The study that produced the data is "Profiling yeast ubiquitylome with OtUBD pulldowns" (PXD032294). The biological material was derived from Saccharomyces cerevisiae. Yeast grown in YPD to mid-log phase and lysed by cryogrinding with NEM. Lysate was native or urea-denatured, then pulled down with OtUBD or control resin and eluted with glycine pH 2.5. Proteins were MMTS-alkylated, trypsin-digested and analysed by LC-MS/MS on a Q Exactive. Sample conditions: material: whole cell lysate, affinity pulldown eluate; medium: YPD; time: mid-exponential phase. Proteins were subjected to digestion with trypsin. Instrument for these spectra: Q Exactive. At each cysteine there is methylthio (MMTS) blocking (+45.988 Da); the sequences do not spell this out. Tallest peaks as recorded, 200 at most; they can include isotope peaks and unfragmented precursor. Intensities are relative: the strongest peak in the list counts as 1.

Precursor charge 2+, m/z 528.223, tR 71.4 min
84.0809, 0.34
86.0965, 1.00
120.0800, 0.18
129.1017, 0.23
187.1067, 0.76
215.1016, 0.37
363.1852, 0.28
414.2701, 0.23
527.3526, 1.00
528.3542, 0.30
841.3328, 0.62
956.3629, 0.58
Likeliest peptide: VDCSELSEK
Confidence in the match: 0.90
Runners-up: nothing close
Mods: only the fixed ones; Chemical formula: C41H70N10O18S2; Theoretical neutral mass: 1054.4311 Da; Share of listed intensity explained: 71%; Backbone bonds with an ion: 3 of 8; Observed mass: 1054.431 Da
Assigned peaks: y3+ at 363.1852; y7+ at 841.3328; y8+ at 956.3629; b2+ at 215.1016; y1-H2O+ at 129.1017; a2+ at 187.1067; immonium K-NH3 at 84.0809; immonium L/I at 86.0965